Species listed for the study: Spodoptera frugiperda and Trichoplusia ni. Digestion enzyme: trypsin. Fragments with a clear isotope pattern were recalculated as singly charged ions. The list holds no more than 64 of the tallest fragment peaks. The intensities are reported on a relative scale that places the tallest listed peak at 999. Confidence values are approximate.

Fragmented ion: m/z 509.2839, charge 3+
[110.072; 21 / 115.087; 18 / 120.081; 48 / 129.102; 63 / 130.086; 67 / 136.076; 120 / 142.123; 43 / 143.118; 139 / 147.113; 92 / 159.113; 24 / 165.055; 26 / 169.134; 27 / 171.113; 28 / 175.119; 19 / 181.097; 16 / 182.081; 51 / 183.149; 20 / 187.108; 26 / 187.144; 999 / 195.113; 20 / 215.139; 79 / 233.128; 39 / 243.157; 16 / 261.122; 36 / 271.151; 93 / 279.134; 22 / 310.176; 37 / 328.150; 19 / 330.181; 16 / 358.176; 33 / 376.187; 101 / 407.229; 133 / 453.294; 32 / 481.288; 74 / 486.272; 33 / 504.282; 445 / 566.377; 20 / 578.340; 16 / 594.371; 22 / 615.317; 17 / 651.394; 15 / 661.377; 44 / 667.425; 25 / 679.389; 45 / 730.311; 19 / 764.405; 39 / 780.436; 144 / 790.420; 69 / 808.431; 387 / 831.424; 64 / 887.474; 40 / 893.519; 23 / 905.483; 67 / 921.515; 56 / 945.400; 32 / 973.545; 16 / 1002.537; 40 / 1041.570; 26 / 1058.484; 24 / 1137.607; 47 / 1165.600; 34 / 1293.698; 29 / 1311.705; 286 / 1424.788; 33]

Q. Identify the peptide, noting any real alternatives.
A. TLGGRPLPTEPPYK - secure

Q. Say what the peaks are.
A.
mz,ion
187.144,a2
504.282,y4
1311.705,y12
143.118,LG-CO internal
407.229,y3
136.076,immonium Y
271.151,GGR internal
147.113,y1
215.139,b2
130.086,y1-NH3
831.424,y7
129.102,y1-H2O
233.128,PY-CO internal
310.176,y2
261.122,PY internal
1424.788,y13
358.176,PPY internal
486.272,y4-H2O
1293.698,y12-H2O
171.113,LG internal
1041.570,y9
893.519,b9
195.113,PP internal
328.150,PTE internal
615.317,y5-H2O

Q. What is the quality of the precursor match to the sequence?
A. The theoretical value, m/z 509.2840, yields a relative error of -0.1 ppm.

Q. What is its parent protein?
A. Eukaryotic translation initiation factor 4H isoform X1 (LOC118274793, A0A9R0DCT1, Spodoptera frugiperda), residues 25 to 38.

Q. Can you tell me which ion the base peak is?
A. m/z 187.144 = a2; the first 2 residues (TL), charge 1+, minus CO.